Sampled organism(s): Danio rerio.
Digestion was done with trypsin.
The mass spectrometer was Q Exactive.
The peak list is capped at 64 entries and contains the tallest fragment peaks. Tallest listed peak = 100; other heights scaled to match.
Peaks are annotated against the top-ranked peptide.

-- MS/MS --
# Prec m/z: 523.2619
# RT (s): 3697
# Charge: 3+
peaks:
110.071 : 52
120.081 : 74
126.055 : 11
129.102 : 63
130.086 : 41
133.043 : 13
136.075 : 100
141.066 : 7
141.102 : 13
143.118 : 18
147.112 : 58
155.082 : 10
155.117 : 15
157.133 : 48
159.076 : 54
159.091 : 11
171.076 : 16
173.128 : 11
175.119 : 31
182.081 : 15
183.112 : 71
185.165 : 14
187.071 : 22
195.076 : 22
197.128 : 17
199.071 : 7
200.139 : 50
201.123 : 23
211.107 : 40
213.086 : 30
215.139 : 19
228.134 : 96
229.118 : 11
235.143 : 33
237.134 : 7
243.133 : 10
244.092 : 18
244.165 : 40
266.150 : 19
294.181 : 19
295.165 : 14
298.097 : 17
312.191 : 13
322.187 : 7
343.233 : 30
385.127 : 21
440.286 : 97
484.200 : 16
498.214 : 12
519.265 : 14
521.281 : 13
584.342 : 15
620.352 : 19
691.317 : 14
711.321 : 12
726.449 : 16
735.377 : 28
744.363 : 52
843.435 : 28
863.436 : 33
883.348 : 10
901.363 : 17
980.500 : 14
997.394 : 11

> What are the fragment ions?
[(147.11, "y1 +K"), (343.23, "y3 +PV"), (440.29, "y4 +P"), (584.34, "y6 +GS"), (744.36, "y7 +C(+57.02)"), (843.44, "y8 +V"), (980.50, "y9 +H"), (228.13, "b2 +LN"), (129.10, "y1-H2O"), (130.09, "y1-NH3"), (211.11, "b2-NH3"), (200.14, "a2"), (294.18, "int. PPV"), (385.13, "int. SC(+57.02)H"), (484.20, "int. SC(+57.02)HV"), (498.21, "int. LSC(+57.02)H"), (110.07, "Imm-H"), (133.04, "Imm-C(cam)")]

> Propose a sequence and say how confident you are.
* LNLSC(+57.02)HVC(+57.02)GSPPVK (very strong)